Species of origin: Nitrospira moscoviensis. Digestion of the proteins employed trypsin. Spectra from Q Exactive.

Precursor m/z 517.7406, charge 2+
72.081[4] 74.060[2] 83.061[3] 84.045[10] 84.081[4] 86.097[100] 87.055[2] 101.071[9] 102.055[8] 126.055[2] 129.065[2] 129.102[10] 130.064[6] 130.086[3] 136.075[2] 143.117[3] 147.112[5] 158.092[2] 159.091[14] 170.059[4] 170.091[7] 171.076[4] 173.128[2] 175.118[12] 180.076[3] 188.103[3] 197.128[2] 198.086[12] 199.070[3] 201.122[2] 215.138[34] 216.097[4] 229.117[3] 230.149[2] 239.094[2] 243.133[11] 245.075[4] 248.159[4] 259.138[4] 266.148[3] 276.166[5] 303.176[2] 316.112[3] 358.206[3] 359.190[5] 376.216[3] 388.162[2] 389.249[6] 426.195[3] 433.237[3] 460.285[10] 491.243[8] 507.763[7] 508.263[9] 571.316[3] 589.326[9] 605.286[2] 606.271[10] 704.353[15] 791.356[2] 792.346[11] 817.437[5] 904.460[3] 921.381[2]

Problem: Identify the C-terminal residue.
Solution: Lysine, written K.

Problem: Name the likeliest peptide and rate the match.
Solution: LEWN[Deamidated]DQTK
Confidence in the match: confident

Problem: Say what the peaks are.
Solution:
74.060,imm(T)
84.045,imm(E-H2O)
84.081,imm(K-NH3)
86.097,imm(L/I)
101.071,imm(Q)
102.055,imm(E)
129.102,y1-H2O
130.086,y1-NH3
147.112,y1
159.091,imm(W)
215.138,a2
230.149,y2-H2O
243.133,b2
248.159,y2
358.206,y3-H2O
359.190,y3-NH3
376.216,y3
388.162,y6-NH3^2
491.243,y4
606.271,y5
792.346,y6
921.381,y7

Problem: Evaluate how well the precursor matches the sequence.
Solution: By calculation the m/z is 517.7431, which means an error of -4.8 ppm.

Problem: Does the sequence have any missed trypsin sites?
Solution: None present.

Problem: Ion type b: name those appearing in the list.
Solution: b2.

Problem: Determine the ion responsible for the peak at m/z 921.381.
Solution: For m/z 921.381, the assignment is y7: the last 7 residues (EWNDQTK), charge 1+.